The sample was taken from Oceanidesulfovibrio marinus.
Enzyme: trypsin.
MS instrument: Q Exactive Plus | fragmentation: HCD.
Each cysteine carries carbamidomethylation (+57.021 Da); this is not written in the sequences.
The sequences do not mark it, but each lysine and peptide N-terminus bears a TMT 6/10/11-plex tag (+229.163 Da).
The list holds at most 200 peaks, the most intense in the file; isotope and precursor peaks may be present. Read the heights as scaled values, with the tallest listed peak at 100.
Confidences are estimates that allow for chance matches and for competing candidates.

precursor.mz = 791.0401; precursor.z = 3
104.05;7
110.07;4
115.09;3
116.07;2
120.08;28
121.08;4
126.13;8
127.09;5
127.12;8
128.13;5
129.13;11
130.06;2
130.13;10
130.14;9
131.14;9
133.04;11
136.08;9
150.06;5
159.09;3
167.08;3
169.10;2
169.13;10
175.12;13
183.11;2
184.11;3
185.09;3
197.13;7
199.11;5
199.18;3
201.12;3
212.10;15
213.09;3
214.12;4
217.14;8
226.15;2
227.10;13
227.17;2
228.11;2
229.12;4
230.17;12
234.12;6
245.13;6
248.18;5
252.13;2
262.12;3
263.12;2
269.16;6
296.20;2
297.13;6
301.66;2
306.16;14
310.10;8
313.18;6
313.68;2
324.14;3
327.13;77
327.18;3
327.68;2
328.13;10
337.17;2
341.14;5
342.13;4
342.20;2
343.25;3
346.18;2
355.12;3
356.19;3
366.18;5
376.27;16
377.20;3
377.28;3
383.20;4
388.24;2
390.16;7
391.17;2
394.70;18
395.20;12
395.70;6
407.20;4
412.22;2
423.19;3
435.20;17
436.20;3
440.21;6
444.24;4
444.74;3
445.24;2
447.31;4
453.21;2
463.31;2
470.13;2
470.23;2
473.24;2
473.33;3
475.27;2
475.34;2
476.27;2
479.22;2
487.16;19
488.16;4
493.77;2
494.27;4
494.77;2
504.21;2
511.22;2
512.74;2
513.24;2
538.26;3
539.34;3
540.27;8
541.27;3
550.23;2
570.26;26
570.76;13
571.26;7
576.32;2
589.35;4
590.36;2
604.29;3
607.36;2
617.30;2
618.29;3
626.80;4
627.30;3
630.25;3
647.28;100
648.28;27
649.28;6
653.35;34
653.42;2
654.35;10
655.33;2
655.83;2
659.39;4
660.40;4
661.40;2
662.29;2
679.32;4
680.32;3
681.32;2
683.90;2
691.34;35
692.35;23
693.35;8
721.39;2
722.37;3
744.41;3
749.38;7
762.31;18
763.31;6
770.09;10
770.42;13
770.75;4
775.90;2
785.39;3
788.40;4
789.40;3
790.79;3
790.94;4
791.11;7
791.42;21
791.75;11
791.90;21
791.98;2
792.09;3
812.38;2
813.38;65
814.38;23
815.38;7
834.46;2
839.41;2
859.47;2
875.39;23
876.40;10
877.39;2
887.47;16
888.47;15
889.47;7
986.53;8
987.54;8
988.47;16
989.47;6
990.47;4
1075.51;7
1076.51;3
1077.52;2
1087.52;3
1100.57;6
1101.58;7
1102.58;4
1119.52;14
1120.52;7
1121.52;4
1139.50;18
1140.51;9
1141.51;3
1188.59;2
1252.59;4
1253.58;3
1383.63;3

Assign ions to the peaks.
ion	m/z
y1	175.12
y2	306.16
y3	435.20
y4	550.23
y5	647.28
y5(2+)	324.14
y6	762.31
y7	875.39
y8	988.47
y9	1119.52
b1	377.20
b2	540.27
b3	653.35
b4	813.38
b7	1139.50
b8	1252.59
b9	1383.63
y5-17	630.25
b2-64	476.27
b3-64	589.35
b4-64	749.38
b7-64	1075.51
b8-64	1188.59
a4	785.39
internal-PND	327.13
internal-PDE	342.13
internal-ILD	342.20
internal-PNDL	440.21
internal-DLMI	473.24
internal-CPND	487.16
internal-PNDLM	571.26
imm(M)	104.05
imm(C(cam))	133.04
imm(Y)	136.08
whole tag	230.17
reporter	126.13
reporter	127.12
reporter	128.13
reporter	129.13
reporter	130.13
reporter	130.14
reporter	131.14
internal-PND isotope	328.13
y3 isotope	436.20
internal-CPND isotope	488.16
b2 isotope	541.27
y5 isotope	648.28
y5 2nd isotope	649.28
b3 isotope	654.35
y6 isotope	763.31
b4 isotope	814.38
b4 2nd isotope	815.38
y7 isotope	876.40
y8 isotope	989.47
y8 2nd isotope	990.47
b7-64 isotope	1076.51
y9 isotope	1120.52
y9 2nd isotope	1121.52
b7 isotope	1140.51
b7 2nd isotope	1141.51

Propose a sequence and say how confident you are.
M[Oxidation]YICPNDLMILDPDEMR
Match probability: 99%